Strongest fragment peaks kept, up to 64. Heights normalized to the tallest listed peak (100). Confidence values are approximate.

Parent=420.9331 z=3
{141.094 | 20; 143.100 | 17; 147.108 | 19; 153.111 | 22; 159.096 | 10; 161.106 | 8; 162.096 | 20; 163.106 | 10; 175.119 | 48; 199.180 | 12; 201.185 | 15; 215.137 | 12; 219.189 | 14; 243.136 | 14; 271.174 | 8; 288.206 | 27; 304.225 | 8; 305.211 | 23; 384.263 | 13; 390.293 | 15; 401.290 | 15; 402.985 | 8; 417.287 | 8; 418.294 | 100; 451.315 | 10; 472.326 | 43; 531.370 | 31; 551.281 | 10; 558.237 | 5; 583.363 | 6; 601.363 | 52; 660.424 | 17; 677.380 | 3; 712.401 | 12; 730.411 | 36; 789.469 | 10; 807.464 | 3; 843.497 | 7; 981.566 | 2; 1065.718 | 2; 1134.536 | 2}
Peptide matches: {"[iTRAQ8plex]-LLEEALLR": "98%"}
PTMs: an iTRAQ 8-plex tag on the N-terminus | Formula: C50[13C]7H101N14[15N]O16 | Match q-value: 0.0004 | Observed mass: 1259.777 Da | Stretches of unproven order: none
Fragment annotation: 175.119: y1, 288.206: y2, 401.290: y3, 472.326: y4, 601.363: y5, 730.411: y6, 843.497: y7, 418.294: b1, 660.424: b3, 789.469: b4, 271.174: y2-NH3, 384.263: y3-NH3, 583.363: y5-H2O, 712.401: y6-H2O, 243.136: int. LE, 305.211: intact tag

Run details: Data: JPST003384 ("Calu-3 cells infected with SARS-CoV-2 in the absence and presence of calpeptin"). The sample analysed here came from Homo sapiens. Experimental condition: strain: Calu-3; material: cells. Proteins were proteolysed with trypsin. Instrument: TripleTOF 5600.